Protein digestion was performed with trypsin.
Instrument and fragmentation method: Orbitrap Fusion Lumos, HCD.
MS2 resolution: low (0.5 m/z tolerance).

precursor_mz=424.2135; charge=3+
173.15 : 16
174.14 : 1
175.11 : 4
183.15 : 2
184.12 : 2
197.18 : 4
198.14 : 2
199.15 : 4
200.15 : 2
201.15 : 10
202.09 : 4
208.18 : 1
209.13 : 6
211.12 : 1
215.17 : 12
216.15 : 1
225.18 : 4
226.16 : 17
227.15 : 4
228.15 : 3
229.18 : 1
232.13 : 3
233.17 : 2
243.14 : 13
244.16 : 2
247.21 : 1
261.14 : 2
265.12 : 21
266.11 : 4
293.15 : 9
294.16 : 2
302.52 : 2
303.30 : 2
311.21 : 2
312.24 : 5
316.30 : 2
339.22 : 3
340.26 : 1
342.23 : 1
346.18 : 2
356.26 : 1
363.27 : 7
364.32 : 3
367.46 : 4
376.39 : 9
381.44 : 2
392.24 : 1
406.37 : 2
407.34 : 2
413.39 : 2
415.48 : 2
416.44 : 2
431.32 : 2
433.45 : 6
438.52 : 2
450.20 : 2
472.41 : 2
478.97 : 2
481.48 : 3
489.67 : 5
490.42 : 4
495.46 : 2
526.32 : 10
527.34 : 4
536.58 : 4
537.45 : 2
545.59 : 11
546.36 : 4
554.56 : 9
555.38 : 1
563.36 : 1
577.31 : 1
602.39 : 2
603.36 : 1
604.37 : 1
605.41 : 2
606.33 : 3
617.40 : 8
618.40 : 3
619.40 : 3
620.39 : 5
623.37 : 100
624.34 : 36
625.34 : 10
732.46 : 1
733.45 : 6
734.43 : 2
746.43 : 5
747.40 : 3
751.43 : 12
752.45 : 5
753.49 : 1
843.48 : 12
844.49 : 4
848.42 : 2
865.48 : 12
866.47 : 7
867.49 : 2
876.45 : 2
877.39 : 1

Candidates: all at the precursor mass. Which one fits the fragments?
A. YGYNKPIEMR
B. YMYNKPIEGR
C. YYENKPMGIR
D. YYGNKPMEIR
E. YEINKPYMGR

Answer: E

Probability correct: 99%
Interpreted peaks:
623.37 y5
624.34 y5 iso1
265.12 a2
215.17 y2-NH3
865.48 y7
751.43 y6
526.32 y4
293.15 b2
376.39 y6++
554.56 y9++
866.47 y7 iso1
363.27 y3
433.45 y7++
312.24 y5++
752.45 y6 iso1
527.34 y4 iso1
175.11 y1
232.13 y2